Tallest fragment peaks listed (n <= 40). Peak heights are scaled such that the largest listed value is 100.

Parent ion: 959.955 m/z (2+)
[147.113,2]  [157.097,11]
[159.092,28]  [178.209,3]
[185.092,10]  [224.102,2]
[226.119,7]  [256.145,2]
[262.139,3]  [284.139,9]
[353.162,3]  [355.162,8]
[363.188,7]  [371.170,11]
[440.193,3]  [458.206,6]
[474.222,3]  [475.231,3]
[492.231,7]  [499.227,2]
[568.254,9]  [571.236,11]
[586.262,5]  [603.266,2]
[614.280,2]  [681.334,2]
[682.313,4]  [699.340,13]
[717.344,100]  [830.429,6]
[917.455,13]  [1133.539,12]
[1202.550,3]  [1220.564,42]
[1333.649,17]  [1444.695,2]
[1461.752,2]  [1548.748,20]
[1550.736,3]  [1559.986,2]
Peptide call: SPWSQLSSESLPQETDK
Match probability: 99%
Not ruled out: -
Monoisotopic mass: 1917.8956 Da
Intensity explained: 96%
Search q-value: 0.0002
Measured neutral mass: 1917.895 Da
Identified fragments:
[147.113,2][y1]  [157.097,11][a2]
[159.092,28][imm. W]  [178.209,3][?]
[185.092,10][b2]  [224.102,2][?]
[226.119,7][int(PQ)]  [256.145,2][int(PW-28)]
[262.139,3][y2]  [284.139,9][int(PW)]
[353.162,3][b3-18]  [355.162,8][int(PQE)]
[363.188,7][y3]  [371.170,11][b3]
[440.193,3][b4-18]  [458.206,6][b4]
[474.222,3][y4-18]  [475.231,3][?]
[492.231,7][y4]  [499.227,2][int(PWSQ)]
[568.254,9][b5-18]  [571.236,11][int(PQETD)]
[586.262,5][b5]  [603.266,2][y5-17]
[614.280,2][?]  [681.334,2][b6-18]
[682.313,4][b6-17]  [699.340,13][b6]
[717.344,100][y6]  [830.429,6][y7]
[917.455,13][y8]  [1133.539,12][y10]
[1202.550,3][b11]  [1220.564,42][y11]
[1333.649,17][y12]  [1444.695,2][y13-17]
[1461.752,2][?]  [1548.748,20][y14]
[1550.736,3][?]  [1559.986,2][?]

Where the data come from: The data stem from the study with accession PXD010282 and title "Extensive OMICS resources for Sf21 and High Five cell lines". The study covers Spodoptera frugiperda and Trichoplusia ni. Sample details: strain: High Five; material: cells; extract: tryptic peptides, high pH reversed-phase prefractionated; method: MaxQuant Andromeda peak list, HCD FTMS. For digestion, trypsin was used. Peaks come from MaxQuant's processed lists, in which most multiply charged fragments are given as 1+.